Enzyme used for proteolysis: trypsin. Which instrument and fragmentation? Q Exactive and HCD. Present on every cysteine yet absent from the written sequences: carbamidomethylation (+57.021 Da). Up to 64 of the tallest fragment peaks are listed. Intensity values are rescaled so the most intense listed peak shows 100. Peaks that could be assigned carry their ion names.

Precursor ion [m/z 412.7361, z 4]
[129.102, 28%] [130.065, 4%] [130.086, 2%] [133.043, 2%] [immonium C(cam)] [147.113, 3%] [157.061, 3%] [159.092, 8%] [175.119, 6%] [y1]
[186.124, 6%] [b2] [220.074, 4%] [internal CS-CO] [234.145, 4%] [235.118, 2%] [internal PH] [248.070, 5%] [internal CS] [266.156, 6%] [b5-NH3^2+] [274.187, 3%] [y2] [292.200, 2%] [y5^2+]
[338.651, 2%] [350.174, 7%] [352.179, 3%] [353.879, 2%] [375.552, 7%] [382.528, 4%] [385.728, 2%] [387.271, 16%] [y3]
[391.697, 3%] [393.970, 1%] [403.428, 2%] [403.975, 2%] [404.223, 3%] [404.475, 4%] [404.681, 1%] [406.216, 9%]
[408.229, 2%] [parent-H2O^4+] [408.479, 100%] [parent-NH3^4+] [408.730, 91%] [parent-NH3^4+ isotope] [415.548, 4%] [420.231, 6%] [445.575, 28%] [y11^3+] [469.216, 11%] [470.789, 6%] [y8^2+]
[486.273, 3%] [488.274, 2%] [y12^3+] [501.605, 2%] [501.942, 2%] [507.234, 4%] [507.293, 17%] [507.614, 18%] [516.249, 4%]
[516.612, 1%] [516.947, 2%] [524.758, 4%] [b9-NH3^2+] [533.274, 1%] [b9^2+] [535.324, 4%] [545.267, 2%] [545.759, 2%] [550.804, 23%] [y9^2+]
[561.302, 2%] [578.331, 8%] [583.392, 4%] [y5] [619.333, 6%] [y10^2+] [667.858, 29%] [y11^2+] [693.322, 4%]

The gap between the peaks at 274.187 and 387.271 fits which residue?
Delta = 113.084; match: leucine or isoleucine (L/I) (residue mass 113.084).

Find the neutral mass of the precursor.
The expression (m/z − 1.00728) × 4 evaluates to 1646.915 Da.

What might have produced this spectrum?
KGKPHCSRNPVLVR
Estimated confidence: confident, 99%

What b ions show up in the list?
b2 and b9.

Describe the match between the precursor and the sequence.
We calculate m/z 412.7361, so the error is +0.1 ppm.

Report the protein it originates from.
Large ribosomal subunit protein eL6 (RPL6, Q02878), residues 39 to 52.